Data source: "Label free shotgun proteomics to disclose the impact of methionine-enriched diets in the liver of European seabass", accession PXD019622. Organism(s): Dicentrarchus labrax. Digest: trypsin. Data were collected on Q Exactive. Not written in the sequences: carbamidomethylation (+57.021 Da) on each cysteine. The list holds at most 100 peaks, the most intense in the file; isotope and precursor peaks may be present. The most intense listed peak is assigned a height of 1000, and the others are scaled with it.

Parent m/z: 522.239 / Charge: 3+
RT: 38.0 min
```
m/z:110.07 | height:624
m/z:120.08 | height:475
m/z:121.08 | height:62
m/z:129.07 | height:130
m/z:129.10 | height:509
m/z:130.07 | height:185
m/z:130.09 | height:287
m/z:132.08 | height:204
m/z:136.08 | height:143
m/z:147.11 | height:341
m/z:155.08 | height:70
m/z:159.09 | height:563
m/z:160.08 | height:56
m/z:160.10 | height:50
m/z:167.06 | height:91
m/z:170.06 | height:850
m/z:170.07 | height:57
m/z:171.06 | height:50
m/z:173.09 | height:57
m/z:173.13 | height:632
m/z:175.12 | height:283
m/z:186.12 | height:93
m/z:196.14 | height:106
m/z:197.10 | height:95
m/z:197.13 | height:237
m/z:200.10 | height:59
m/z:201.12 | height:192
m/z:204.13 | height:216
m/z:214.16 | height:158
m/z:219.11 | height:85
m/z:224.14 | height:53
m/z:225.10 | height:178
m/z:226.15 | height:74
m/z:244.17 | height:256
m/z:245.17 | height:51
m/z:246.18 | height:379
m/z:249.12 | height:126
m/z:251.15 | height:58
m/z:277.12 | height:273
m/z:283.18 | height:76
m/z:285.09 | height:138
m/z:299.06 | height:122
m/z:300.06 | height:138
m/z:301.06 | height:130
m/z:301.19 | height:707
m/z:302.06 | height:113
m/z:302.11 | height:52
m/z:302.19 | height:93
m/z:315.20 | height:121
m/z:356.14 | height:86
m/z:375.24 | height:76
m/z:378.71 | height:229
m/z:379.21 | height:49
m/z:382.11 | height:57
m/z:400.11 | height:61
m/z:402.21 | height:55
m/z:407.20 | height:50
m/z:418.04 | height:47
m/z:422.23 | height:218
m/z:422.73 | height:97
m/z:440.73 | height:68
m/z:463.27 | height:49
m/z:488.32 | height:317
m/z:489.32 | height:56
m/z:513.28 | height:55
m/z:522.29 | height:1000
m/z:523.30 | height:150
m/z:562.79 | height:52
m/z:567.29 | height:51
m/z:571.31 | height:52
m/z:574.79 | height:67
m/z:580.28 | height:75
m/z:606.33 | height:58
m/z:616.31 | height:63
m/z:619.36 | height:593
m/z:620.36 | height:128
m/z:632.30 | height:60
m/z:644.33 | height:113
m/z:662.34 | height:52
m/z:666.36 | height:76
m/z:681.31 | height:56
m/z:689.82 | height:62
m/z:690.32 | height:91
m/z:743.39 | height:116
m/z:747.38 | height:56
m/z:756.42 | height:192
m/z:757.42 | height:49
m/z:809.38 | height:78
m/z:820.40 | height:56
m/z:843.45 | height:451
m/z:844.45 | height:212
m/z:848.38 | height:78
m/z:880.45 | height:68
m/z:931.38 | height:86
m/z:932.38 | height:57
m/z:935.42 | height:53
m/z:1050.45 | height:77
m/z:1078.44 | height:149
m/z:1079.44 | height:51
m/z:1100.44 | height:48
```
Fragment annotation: 120.08 imm(F), 121.08 imm(F) M+1, 129.10 y1-H2O, 130.09 y1-NH3, 147.11 y1, 159.09 imm(W), 160.10 imm(W) M+1, 186.12 y2-H2O, 204.13 y2, 283.18 y3-H2O, 301.19 y3, 302.11 b2, 302.19 y3 M+1, 574.79 y10(2+), 606.33 y6, 632.30 y11(2+), 689.82 y12(2+), 690.32 y12(2+) M+1, 1100.44 b9-NH3
Putative IDs:
1) WDDQREEGTFPGK | confident, 99%
Chemical formula: C68H97N19O24
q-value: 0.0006
Protein match: Cytochrome c oxidase subunit (CX6B1, E6ZGT4)
Organism: Dicentrarchus labrax
Neutral mass: 1563.695 Da
Order not fixed by the main ion series: Q4-E7, G8-F10
Probable second peptide in the scan: SLSHMLTVR/2 at m/z 522.29, with 175.12 y1, 201.12 b2, 375.24 y3, 488.32 y4, 619.36 y5, 756.42 y6, 843.45 y7